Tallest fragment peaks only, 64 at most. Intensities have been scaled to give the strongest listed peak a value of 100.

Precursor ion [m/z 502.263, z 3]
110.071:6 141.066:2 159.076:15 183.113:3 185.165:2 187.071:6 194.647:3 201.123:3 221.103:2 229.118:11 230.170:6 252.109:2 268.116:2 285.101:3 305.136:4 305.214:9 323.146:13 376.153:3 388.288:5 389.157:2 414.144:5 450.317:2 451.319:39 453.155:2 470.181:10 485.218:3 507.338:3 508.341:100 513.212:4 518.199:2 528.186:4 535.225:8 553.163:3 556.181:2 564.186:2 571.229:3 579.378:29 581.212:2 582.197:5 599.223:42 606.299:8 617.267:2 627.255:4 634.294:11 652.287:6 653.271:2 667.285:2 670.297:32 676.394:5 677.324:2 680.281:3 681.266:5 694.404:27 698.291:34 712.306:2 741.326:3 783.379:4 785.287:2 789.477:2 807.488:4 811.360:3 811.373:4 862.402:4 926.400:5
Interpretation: ANHM[+15.9949]EVLDAGK[+304.2071]
Est. probability: 0.99
Modifications: oxidation on M4 and a TMTpro tag on K11; Elemental formula: C57[13C]7H106N16[15N]2O21S; Backbone bonds with an ion: 8 of 10; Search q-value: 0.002; Organism: Mus musculus; Order taken from the database: A1-H3
Fragment assignments:
110.07,Imm-H
159.08,DA-CO internal
187.07,DA internal
201.12,EV-CO internal
229.12,EV internal
252.11,NH internal
285.10,HM[+15.9949] internal
305.14,b3-H2O
305.21,whole tag
323.15,b3
376.15,M[+15.9949]EV internal
414.14,HM[+15.9949]E internal
451.32,y1
453.16,b4-NH3
470.18,b4
508.34,y2
513.21,HM[+15.9949]EV internal
528.19,NHM[+15.9949]E internal
535.23,b5-CH4SO
571.23,a5
579.38,y3
581.21,b5-H2O
582.20,b5-NH3
599.22,b5
634.29,b6-CH4SO
670.30,a6
676.39,y4-H2O
680.28,b6-H2O
681.27,b6-NH3
694.40,y4
698.29,b6
783.38,a7
789.48,y5-H2O
807.49,y5
811.37,b7
862.40,b8-CH4SO
926.40,b8

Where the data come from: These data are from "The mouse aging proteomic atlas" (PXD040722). The sample originates from Mus musculus. Recorded for this sample: strain: C57BL/6J; genotype: wild type; mixed in run: ages 6, 15, 24 and 30 months. Proteolytic enzyme: trypsin. MS used: Orbitrap Fusion Lumos.